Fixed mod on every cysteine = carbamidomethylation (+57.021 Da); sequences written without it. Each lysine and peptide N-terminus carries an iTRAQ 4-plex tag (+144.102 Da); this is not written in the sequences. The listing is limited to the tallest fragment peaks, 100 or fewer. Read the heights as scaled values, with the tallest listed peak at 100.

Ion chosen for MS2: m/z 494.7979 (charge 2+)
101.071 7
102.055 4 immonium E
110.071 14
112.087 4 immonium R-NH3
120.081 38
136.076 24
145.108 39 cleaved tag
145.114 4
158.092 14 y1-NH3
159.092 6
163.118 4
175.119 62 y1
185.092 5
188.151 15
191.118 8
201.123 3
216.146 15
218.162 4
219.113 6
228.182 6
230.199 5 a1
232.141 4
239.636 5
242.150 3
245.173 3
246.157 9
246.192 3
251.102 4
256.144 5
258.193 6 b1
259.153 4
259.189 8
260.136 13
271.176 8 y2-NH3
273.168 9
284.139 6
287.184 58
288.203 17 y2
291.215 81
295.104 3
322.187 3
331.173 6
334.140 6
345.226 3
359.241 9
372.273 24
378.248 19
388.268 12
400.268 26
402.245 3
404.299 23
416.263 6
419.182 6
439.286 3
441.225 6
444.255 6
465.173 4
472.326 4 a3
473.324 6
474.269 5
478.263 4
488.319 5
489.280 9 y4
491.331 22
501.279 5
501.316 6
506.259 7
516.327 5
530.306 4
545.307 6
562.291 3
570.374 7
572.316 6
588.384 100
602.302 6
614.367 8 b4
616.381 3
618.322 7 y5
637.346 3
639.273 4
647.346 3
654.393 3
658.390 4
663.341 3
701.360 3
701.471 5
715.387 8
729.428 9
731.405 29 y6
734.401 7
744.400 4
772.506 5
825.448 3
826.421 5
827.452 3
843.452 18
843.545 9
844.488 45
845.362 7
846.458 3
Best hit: ILENSIR (0.98)
Mods: only the fixed ones; Elemental formula: C40[13C]3H77N12[15N]O13; Calculated mass: 987.5835 Da; Mass error: -2.3 ppm; Matched intensity: 19%; Backbone bonds with an ion: 6 of 6; Protein's organism: Mus musculus; Precursor neutral mass: 987.581 Da

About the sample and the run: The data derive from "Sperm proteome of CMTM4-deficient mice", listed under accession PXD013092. Species of origin: Mus musculus. Conditions of this sample: material: sperm; itraq mix: Cmtm4 knockout and wild type. Enzymatic digestion was performed using trypsin. Source instrument: Q Exactive.